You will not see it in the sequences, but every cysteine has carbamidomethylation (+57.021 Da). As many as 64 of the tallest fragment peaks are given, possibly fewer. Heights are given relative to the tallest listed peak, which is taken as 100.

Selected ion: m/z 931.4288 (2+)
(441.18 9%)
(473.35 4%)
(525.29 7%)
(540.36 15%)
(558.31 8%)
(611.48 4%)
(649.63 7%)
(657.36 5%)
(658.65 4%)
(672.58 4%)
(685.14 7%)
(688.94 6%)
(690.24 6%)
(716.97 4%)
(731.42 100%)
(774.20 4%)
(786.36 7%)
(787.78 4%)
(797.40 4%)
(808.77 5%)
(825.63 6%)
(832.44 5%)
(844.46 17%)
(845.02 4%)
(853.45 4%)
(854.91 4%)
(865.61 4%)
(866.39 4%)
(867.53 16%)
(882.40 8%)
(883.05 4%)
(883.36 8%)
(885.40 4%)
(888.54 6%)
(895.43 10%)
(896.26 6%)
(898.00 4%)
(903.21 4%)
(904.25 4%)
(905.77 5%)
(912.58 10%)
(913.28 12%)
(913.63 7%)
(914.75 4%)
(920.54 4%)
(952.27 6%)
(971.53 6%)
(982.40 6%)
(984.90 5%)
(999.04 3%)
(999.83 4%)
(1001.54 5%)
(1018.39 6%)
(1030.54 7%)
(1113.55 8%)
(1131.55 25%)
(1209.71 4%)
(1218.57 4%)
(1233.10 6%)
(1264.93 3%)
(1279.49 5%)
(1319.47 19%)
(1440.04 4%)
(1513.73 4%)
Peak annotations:
mz,ion
525.29,b6-H2O
731.42,y7
832.44,b8
844.46,y8
913.28,b9-H2O
1018.39,b10
1030.54,y10
1113.55,b11-H2O
1131.55,b11
1319.47,y12
Putative peptide: EAEGGVCEVSLPAGETTR
Assignment confidence: 0.60
Also possible: none of these (0.40)

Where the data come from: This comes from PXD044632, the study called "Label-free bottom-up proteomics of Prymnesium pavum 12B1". Sampled organism(s): Prymnesium parvum. The sample: strain: 12B1; material: lyophilized cell pellet; extract: tryptic peptides (urea/SDS lysate). Proteolysis was carried out with trypsin. Precursors were fragmented using CID; instrument: Orbitrap Fusion. Low-resolution MS/MS; allow 0.5 m/z on fragment masses.